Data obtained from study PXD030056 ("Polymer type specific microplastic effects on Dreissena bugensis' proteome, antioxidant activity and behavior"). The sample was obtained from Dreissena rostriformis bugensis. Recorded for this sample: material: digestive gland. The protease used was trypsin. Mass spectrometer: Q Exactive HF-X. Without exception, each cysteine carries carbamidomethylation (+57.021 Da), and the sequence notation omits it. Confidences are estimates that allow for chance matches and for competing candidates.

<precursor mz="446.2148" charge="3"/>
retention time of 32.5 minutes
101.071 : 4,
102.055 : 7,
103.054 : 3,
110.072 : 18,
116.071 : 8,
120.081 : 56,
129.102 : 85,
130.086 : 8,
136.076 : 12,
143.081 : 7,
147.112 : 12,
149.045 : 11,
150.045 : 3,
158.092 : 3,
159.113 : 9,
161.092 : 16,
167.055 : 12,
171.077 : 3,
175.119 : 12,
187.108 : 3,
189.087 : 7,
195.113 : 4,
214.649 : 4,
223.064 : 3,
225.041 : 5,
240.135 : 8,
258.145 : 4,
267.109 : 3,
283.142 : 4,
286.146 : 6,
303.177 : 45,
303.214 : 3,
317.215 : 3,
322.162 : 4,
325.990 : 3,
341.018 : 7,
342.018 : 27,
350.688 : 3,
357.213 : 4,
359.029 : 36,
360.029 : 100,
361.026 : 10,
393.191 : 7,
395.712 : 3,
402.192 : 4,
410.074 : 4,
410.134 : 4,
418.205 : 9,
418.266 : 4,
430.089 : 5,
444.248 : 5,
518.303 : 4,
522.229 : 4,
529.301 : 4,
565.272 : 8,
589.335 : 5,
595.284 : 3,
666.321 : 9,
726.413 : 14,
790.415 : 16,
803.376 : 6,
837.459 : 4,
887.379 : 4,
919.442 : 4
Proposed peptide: FKEEHTFDQR (confident)
Modifications: none
Molecular formula: C59H85N17O19
Monoisotopic mass: 1335.6208 Da
Precursor mass error: +1.3 ppm
Order not shown by the fragments: K2-E4
Peak labels: y1 175.119, y2 303.177, y3 418.205, y4 565.272, y4^2 283.142, y5 666.321, y6 803.376, y6^2 402.192, y9^2 595.284, b7 919.442, y1-17 158.092, y2-17 286.146, y6-18^2 393.191, y8-18^2 522.229, imm(Q) 101.071, imm(E) 102.055, imm(H) 110.072, imm(F) 120.081